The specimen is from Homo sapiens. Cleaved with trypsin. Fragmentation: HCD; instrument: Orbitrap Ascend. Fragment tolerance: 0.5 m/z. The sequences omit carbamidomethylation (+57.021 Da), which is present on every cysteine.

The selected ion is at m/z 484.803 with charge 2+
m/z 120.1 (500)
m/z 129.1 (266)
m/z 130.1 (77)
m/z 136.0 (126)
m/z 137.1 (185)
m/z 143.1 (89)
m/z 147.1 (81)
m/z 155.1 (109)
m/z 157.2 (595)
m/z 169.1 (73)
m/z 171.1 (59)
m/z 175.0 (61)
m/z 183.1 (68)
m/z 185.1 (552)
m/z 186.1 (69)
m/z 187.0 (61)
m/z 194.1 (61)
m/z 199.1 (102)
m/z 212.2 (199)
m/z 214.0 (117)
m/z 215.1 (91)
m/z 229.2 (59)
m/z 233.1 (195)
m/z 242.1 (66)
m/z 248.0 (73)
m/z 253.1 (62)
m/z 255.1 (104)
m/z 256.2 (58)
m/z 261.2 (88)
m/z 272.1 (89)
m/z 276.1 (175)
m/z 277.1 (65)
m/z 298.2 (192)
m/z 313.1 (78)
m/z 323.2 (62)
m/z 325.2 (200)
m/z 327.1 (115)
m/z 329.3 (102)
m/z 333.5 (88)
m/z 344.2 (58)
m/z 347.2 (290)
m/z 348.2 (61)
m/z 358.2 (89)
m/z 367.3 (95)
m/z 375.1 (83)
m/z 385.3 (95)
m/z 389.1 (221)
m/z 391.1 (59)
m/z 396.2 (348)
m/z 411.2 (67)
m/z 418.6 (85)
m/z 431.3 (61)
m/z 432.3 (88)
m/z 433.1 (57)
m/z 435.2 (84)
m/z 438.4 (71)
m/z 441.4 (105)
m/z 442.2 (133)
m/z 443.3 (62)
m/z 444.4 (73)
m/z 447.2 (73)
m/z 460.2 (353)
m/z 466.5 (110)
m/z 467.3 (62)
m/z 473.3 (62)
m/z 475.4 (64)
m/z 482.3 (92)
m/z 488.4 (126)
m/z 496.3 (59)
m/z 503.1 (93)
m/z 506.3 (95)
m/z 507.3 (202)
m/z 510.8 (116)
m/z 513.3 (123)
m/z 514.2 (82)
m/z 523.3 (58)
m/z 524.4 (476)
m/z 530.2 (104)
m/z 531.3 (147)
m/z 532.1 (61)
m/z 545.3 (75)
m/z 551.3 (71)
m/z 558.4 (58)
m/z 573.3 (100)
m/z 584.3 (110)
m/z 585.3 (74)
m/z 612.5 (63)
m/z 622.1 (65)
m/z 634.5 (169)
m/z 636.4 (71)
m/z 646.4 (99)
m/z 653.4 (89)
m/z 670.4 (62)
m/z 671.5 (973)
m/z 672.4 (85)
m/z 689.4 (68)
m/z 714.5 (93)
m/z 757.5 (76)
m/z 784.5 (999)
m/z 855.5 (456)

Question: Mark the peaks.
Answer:
mz,ion
155.1,y1 +K[+8.0142]
212.2,y2 +G
325.2,y3 +I
396.2,y4 +A
524.4,y5 +Q
671.5,y6 +F
784.5,y7 +L
855.5,y8 +A
185.1,b2 +LA
298.2,b3 +L
573.3,b5 +FQ
757.5,b7 +AI
137.1,y1-H2O
194.1,y2-H2O
507.3,y5-NH3
157.2,a2
120.1,Imm-F
672.4,y6 isotope

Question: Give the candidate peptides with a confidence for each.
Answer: LALFQAIGK[+8.0142]
ID confidence: 99%

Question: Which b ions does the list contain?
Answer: b2, b3, b5 and b7.

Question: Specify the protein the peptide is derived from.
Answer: Epiplakin (EPPK1, P58107), residues 131 to 139.

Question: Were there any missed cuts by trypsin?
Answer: None were missed.

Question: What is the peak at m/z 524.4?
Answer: That peak, m/z 524.4, is y5: the last 5 residues (QAIGK), charge 1+.